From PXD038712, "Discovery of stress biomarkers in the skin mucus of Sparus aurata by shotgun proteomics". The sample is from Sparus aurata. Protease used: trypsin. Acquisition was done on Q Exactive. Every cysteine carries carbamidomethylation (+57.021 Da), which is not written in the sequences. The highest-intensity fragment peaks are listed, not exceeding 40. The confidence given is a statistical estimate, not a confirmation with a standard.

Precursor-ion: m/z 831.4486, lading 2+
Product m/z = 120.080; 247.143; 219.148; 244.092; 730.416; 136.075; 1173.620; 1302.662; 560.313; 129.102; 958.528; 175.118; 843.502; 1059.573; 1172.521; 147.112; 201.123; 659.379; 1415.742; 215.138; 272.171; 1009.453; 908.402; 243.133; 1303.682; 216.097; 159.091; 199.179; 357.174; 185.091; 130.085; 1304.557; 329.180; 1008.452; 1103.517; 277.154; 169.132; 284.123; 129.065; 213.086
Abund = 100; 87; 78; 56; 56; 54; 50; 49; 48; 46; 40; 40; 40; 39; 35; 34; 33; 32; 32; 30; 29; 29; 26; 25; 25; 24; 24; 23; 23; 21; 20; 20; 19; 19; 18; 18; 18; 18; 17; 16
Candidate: FVIENTDLAVANSIR
Posterior probability: 0.99
Runners-up: -
Modified residues: none; Elemental formula: C73H120N20O24; Theoretical neutral mass: 1660.8784 Da; Error: +2.5 ppm; Bond coverage: 10 of 14; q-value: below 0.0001; Precursor neutral mass: 1660.883 Da
Matched peaks:
120.080,Imm-F
247.143,b2
219.148,a2
244.092,internal-EN
730.416,y7
1173.620,b11
1302.662,y12
560.313,y5
958.528,y9
175.118,y1
843.502,y8
1059.573,y10
201.123,internal-SI
659.379,y6
1415.742,y13
215.138,internal-IE-CO
243.133,internal-IE
216.097,internal-NT
357.174,internal-IEN